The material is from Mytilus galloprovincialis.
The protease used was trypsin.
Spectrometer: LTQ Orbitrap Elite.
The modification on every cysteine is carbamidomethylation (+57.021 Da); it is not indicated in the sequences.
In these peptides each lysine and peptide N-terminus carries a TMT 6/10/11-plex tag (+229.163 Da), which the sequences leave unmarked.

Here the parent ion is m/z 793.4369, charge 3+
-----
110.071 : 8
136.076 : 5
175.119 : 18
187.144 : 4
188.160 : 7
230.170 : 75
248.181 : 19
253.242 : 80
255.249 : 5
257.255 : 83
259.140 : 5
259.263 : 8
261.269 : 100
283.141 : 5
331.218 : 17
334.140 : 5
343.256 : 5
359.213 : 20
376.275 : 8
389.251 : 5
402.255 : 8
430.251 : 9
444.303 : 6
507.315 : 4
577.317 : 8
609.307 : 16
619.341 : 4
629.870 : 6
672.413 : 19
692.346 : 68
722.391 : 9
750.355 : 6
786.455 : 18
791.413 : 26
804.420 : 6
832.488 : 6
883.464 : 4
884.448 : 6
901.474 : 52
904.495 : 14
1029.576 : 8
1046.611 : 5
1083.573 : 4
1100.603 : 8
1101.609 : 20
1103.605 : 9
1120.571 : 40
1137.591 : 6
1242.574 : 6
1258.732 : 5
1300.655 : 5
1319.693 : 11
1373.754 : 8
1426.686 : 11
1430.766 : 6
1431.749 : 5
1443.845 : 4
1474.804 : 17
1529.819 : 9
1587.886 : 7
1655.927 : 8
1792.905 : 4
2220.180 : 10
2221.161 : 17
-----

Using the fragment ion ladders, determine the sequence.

The neutral mass calculated from the precursor m/z 793.4369 and charge 3+ is 2377.289 Da.

The y series goes from the C-terminus, and its starting value is water plus a proton (19.018):
y1 175.119: +156.101 = R
y3 389.251: +214.132 = a gap (could be L/I + T, in either order)
y5 619.341: +230.090 = a gap (could be E + T, or M + V, in either order)
y7 804.420: +185.079 = a gap (could be A + N, or G + Q, in either order)
y8 901.474: +97.054 = P
y9 1258.732: +357.258 = K(+229.16)
y10 1373.754: +115.022 = D
y11 1474.804: +101.050 = T
y12 1587.886: +113.082 = L/I
Remainder from the last y ion to MH+: 790.41 = a gap that this step does not resolve

From the N-terminus, the b series, with one proton (1.007) as its origin:
b1 359.213: +358.206 = E with the terminal +229.16
b2 430.251: +71.038 = A
b3 577.317: +147.066 = F
b4 692.346: +115.029 = D
b5 791.413: +99.067 = V
b6 904.495: +113.082 = L/I
b8 1120.571: +216.076 = a gap (could be D + T, or E + S, in either order)

So far the sequence reads EAFDVLTDKP<gap 185.079><gap 230.090><gap 214.132>R, with masses in place of the unread parts. L stands for leucine or isoleucine, which have the same mass.

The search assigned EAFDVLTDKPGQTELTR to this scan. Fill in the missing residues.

GQ weighs 185.080, for the gap of 185.079.
TE weighs 230.090, for the gap of 230.090.
LT weighs 214.132, for the gap of 214.132.
The whole peptide comes to 2377.289 Da, against 2377.289 measured.

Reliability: 0.99
Identified fragments: whole tag 230.17; b4 692.35; y8 901.47; b8 1120.57; b5 791.41; b1 359.21; y1 175.12; a1 331.22; y11 1474.80; b6 904.50; b2 430.25; b3 577.32; a2 402.26; y10 1373.75; y12 1587.89; y7 804.42; y9++ 629.87; y8-NH3 884.45; y9 1258.73; int AFD 334.14; y3 389.25; y2-NH3 259.14; int PGQ 283.14; y8-H2O 883.46; y5 619.34